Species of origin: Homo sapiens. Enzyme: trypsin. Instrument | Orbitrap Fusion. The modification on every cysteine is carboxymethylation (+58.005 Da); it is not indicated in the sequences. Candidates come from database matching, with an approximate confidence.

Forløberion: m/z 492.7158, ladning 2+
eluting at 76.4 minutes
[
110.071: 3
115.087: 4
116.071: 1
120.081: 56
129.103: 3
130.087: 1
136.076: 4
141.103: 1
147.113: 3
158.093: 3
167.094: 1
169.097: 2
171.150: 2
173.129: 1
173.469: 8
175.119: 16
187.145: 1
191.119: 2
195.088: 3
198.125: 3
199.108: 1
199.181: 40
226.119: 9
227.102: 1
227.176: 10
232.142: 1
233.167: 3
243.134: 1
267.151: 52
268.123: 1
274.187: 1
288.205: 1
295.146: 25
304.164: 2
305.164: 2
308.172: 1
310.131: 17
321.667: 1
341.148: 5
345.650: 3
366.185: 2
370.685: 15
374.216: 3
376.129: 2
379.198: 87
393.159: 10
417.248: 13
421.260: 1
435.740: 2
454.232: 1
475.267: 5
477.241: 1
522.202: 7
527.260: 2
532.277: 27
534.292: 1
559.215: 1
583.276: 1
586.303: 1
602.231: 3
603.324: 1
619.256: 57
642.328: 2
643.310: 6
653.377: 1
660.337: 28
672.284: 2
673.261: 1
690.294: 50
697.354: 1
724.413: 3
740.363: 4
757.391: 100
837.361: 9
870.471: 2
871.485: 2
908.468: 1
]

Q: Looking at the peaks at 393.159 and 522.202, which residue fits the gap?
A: The separation is 129.043, consistent with glutamate (E) at residue mass 129.043.

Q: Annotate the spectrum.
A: 175.119 is y1, 232.142 is y2, 393.159 is y3, 522.202 is y4, 619.256 is y5, 310.131 is y5++, 690.294 is y6, 345.650 is y6++, 837.361 is y7, 295.146 is b2, 366.185 is b3, 158.093 is y1-NH3, 376.129 is y3-NH3, 602.231 is y5-NH3, 672.284 is y6-H2O, 673.261 is y6-NH3, 267.151 is a2, 141.103 is internal-AP-CO, 169.097 is internal-AP, 120.081 is Imm-F

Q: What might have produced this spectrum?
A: FFAPECGR
Confidence in the match: 0.99

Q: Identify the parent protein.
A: PDZ and LIM domain protein 5 (PDLIM5, Q96HC4), residues 474 to 481.